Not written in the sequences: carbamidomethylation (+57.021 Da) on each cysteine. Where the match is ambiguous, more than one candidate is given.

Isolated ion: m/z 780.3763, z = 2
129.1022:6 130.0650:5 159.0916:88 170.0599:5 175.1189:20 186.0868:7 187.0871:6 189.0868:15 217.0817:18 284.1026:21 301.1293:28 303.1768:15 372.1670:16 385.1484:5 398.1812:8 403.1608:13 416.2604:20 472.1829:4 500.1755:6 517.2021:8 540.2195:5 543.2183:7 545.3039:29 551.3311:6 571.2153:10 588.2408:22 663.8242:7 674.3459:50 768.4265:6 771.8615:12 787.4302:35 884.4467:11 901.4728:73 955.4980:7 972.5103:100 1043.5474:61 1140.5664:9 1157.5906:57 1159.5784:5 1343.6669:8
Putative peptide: SEWNAANLEELQR
Confidence: almost certain
PTMs: none | Chemical formula: C66H102N20O24 | Calculated monoisotopic mass: 1558.7376 Da | Mass error: +0.3 ppm | Explained intensity: 89% | Source protein: Protein phosphatase Slingshot homolog 3 (SSH3, Q8TE77) | Taxon: Homo sapiens | Order taken from the database: S1-E2
Identified fragments:
  159.0916 imm. W
  175.1189 y1
  186.0868 internal-NA
  189.0868 a2
  217.0817 b2
  301.1293 internal-WN
  303.1768 y2
  372.1670 internal-WNA
  385.1484 b3-H2O
  403.1608 b3
  416.2604 y3
  500.1755 b4-NH3
  517.2021 b4
  545.3039 y4
  571.2153 b5-NH3
  588.2408 b5
  663.8242 y11-NH3^2+
  674.3459 y5
  771.8615 parent-NH3^2+
  787.4302 y6
  884.4467 y7-NH3
  901.4728 y7
  972.5103 y8
  1043.5474 y9
  1140.5664 y10-NH3
  1157.5906 y10
  1343.6669 y11

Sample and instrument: The origin of the sample is Homo sapiens. Fragmentation was done with HCD.